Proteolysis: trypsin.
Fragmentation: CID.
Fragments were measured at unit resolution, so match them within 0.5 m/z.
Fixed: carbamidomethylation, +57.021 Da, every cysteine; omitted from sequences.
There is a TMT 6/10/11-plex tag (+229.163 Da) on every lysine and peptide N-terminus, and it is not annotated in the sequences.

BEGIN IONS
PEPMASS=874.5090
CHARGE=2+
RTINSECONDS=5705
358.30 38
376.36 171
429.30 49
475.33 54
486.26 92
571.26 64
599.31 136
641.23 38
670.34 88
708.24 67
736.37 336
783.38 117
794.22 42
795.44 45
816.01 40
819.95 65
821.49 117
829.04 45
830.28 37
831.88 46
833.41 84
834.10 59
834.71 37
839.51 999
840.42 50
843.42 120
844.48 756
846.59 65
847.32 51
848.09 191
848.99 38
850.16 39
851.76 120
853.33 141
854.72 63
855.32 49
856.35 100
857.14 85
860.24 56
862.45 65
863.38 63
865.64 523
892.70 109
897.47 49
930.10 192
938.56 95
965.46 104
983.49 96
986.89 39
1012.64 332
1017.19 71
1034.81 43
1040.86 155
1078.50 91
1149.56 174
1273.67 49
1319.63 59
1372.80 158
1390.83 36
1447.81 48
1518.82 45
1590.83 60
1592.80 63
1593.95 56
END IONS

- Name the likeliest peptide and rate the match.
  AGAGIALNDNFVK (99%)

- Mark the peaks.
  * 376.36 = y1
* 429.30 = b3
* 475.33 = y2
* 486.26 = b4
* 571.26 = a5
* 599.31 = b5
* 670.34 = b6
* 736.37 = y4
* 783.38 = b7
* 833.41 = y5-H2O
* 865.64 = precursor-H2O++
* 897.47 = b8
* 965.46 = y6
* 1012.64 = b9
* 1078.50 = y7
* 1149.56 = y8
* 1273.67 = b11
* 1319.63 = y10
* 1372.80 = b12 or y11-H2O
* 1390.83 = y11
* 1447.81 = y12

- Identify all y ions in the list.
  y1, y2, y4, y6, y7, y8, y10, y11 and y12.